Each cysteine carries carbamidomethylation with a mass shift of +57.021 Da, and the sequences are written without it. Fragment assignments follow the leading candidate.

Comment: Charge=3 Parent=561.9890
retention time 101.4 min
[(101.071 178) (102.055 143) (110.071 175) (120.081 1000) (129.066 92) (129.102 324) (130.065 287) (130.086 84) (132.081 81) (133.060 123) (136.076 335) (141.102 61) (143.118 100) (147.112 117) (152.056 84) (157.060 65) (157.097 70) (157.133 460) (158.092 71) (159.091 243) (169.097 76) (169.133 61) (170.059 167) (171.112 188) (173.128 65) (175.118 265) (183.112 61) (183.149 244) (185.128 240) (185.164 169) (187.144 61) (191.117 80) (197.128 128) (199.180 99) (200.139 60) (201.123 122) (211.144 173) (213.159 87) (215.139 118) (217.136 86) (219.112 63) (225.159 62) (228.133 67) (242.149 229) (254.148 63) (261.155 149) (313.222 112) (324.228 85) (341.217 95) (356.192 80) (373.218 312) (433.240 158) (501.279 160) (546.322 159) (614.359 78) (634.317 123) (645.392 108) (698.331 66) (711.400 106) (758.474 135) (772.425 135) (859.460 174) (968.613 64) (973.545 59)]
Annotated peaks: 147.112 y1 +K; 261.155 y2 +N; 433.240 y4 +AT; 546.322 y5 +I; 645.392 y6 +V; 758.474 y7 +L; 968.613 y9 +PI; 185.128 b2 +AI; 129.102 y1-H2O; 130.086 y1-NH3; 698.331 b7-H2O; 157.133 a2; 102.055 imm E
Candidate peptides: {"AIESDLSPILVIATNK": "confident, 99%"}
Modified residues: none
Molecular formula: C75H130N18O25
Matched intensity: 23%
Bonds covered: 8 of 15
Protein match: RuvB-like helicase (Bma-ruvb-2, A0A1I9G102)
Location: 344-359
Order taken from the database: A1-I2, E3-S7, P8-I9, A13-T14

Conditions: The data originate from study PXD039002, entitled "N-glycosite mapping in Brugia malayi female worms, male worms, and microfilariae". The sample was taken from Brugia malayi. Conditions of this sample: material: microfilariae; time: microfilariae; treatment: PNGase F deglycosylation in 18O water; extract: total tryptic peptides (no enrichment). Proteolysis was carried out with trypsin. Instrument: Q Exactive; fragmentation: HCD.